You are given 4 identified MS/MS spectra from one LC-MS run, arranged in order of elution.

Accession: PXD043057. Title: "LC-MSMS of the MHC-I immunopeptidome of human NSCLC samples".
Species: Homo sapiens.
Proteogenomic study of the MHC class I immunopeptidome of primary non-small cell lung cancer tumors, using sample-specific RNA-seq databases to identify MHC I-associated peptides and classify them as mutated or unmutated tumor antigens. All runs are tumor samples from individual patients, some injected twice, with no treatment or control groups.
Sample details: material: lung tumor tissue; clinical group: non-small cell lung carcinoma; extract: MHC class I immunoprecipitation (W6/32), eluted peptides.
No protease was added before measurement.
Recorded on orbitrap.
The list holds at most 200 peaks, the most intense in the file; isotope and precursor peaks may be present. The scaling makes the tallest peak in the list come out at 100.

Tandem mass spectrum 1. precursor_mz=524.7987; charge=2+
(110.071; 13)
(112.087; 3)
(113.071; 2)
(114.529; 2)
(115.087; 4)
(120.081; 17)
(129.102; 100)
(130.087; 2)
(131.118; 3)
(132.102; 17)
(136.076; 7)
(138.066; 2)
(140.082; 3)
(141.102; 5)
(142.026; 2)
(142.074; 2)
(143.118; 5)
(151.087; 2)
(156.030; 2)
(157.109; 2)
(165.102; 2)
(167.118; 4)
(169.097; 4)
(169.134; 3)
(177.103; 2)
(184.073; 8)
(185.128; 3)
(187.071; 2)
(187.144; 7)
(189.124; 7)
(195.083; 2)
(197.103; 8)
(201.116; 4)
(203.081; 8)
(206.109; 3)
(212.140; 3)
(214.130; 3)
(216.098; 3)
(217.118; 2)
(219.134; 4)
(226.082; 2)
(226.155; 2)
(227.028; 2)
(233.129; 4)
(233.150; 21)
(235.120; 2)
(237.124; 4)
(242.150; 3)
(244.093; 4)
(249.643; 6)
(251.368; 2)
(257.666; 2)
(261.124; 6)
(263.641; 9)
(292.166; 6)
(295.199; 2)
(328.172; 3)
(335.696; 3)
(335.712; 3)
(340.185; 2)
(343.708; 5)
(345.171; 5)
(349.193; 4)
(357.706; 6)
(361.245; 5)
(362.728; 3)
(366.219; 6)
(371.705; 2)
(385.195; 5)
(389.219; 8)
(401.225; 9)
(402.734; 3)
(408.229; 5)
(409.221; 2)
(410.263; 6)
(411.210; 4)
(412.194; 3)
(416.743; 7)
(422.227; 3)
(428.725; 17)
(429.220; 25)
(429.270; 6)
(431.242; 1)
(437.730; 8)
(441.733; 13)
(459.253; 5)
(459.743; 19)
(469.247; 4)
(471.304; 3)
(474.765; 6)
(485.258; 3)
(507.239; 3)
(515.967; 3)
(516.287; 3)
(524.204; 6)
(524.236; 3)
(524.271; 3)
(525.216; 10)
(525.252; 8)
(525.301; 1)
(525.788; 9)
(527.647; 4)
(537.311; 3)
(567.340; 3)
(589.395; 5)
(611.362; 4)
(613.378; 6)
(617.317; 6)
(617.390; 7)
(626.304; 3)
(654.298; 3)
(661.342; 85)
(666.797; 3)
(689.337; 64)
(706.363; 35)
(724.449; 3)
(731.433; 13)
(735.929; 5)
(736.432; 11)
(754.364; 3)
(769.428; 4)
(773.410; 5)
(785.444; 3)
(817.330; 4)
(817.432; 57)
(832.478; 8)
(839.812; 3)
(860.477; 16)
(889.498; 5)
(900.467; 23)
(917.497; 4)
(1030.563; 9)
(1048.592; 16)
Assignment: KRKGFNEGL, 90%
Modified residues: none | Order not shown by the fragments: K1-F5
Peak annotations:
112.087,immonium R-NH3
120.081,immonium F
132.102,y1
189.124,y2
357.706,b6-NH3²⁺
366.219,b6²⁺
422.227,b7-NH3²⁺
459.253,b8²⁺
516.287,parent-NH3²⁺
589.395,a5
617.390,b5
731.433,b6
832.478,a7
860.477,b7
889.498,a8
900.467,b8-NH3
917.497,b8
1048.592,parent
Likely also present: GRNTPYKTL (2+, m/z 525.29): b2 214.130, y2 233.150, b3 328.172, y3 361.245, b4 429.220, b6 689.337, b7 817.432

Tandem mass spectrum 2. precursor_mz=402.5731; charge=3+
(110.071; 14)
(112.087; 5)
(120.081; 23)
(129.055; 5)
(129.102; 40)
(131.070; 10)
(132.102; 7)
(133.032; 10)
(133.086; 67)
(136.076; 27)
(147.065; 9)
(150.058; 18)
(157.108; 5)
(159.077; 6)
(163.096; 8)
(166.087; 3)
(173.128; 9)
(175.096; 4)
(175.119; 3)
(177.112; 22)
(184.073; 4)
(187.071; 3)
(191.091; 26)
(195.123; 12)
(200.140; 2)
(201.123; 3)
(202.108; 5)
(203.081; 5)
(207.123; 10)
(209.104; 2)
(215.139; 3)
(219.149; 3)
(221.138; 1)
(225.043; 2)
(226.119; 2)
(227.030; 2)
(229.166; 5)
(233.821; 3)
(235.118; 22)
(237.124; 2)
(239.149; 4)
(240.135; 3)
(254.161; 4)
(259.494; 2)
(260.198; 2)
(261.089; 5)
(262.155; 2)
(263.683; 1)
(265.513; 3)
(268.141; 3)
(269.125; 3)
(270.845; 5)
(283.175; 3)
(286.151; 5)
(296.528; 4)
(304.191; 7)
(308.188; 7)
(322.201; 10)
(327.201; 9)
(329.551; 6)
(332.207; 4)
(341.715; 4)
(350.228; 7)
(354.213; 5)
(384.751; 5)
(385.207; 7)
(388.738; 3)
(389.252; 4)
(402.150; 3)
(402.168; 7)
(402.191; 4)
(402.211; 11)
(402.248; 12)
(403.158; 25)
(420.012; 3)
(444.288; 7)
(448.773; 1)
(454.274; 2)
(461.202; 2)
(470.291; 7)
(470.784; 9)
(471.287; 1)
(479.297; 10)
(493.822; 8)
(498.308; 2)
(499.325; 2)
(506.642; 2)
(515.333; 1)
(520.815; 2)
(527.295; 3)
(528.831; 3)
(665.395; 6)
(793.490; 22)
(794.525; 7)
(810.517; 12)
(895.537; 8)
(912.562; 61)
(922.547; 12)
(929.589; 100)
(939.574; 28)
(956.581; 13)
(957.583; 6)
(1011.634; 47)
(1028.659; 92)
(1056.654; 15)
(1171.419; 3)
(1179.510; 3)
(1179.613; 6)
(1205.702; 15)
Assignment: RRVRNKFVM, 99%
Modified residues: none | Protein match: Transcription elongation factor A protein-like 8 (TCEAL8, Q8IYN2) | Species: Homo sapiens | Order not shown by the fragments: V3-N5
Peak annotations:
112.087,immonium R-NH3
120.081,immonium F
150.058,y1
157.108,b2²⁺
341.715,b5²⁺
470.291,b7-H2O²⁺
470.784,b7-NH3²⁺
471.287,b7-NH3²⁺+i
479.297,b7²⁺
528.831,b8²⁺
665.395,b5-NH3
793.490,b6-NH3
810.517,b6
939.574,b7-H2O
1028.659,a8
1056.654,b8
1205.702,parent

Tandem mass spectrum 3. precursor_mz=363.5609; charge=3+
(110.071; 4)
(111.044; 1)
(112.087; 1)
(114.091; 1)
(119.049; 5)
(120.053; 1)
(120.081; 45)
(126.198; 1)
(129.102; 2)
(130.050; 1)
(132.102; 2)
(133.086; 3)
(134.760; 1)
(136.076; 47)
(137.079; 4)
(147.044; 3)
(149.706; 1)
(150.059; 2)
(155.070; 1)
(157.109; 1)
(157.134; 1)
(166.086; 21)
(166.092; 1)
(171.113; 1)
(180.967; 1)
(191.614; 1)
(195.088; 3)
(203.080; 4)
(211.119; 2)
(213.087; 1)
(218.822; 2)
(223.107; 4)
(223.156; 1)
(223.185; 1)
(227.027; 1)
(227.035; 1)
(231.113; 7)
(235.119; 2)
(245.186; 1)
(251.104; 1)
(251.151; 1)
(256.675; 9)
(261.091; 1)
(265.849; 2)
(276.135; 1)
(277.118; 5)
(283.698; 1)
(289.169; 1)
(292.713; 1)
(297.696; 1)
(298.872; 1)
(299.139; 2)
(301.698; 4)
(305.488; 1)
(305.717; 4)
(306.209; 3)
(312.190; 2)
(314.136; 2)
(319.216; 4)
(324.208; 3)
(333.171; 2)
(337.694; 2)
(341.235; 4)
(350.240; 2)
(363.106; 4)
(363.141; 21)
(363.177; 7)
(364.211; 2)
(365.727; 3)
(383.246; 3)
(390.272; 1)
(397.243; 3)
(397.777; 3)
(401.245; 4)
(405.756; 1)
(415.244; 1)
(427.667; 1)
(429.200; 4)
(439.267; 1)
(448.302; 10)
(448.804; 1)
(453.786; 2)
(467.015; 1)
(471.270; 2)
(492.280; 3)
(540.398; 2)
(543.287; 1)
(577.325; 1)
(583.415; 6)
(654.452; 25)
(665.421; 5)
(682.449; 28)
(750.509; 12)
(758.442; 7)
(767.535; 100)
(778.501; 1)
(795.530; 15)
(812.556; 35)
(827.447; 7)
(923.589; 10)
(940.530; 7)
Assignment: ARKRVAIQF, 99%
Modified residues: none | Protein match: Sphingosine-1-phosphate lyase 1 (SGPL1, O95470) | Species: Homo sapiens | Order not shown by the fragments: A1-R4
Peak annotations:
112.087,immonium R-NH3
120.081,immonium F
166.086,y1
211.119,b2-NH3
256.675,b4²⁺
276.135,y2-H2O
277.118,y2-NH3
297.696,b5-NH3²⁺
306.209,b5²⁺
453.786,b8-NH3²⁺
654.452,a6
665.421,b6-NH3
682.449,b6
767.535,a7
778.501,b7-NH3
795.530,b7
923.589,b8

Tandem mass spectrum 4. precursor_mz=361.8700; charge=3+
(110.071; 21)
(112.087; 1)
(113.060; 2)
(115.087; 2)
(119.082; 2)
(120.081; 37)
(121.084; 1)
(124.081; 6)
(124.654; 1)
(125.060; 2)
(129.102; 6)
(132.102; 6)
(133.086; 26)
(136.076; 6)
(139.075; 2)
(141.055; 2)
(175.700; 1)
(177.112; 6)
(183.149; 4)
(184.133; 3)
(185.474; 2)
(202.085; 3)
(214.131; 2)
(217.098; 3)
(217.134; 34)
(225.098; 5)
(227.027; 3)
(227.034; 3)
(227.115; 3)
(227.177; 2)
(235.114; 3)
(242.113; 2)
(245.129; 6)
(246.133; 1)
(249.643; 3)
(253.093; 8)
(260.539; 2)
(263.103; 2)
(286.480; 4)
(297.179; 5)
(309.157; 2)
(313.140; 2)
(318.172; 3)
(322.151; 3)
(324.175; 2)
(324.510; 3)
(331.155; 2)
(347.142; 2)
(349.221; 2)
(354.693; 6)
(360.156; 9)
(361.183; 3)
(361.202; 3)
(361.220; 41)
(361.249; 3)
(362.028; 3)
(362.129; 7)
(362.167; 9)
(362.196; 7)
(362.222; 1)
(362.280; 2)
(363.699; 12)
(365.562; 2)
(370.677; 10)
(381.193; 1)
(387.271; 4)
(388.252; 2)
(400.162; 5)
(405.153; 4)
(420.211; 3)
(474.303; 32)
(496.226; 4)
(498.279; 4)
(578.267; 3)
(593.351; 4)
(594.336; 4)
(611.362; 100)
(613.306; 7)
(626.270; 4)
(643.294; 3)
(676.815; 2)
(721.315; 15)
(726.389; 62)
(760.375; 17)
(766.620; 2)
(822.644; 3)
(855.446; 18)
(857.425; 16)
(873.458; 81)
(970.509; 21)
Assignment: LPFDHSRVI, 99%
Modified residues: none | Protein match: Tyrosine-protein phosphatase non-receptor type 6 (PTPN6, P29350) | Species: Homo sapiens | Order not shown by the fragments: R7-V8
Peak annotations:
110.071,immonium H
112.087,immonium R-NH3
120.081,immonium F
121.084,immonium F+i
132.102,y1
183.149,a2
217.134,int. PF-CO
225.098,int. HS
245.129,int. PF
246.133,int. PF+i
253.093,int. DH
263.103,int. FD
297.179,y5-H2O²⁺
324.175,y8³⁺
354.693,y6-H2O²⁺
360.156,int. PFD
363.699,y6²⁺
387.271,y3
400.162,int. FDH
474.303,y4
496.226,int. DHSR
593.351,y5-H2O
594.336,y5-NH3
611.362,y5
726.389,y6
855.446,y7-H2O
873.458,y7
970.509,y8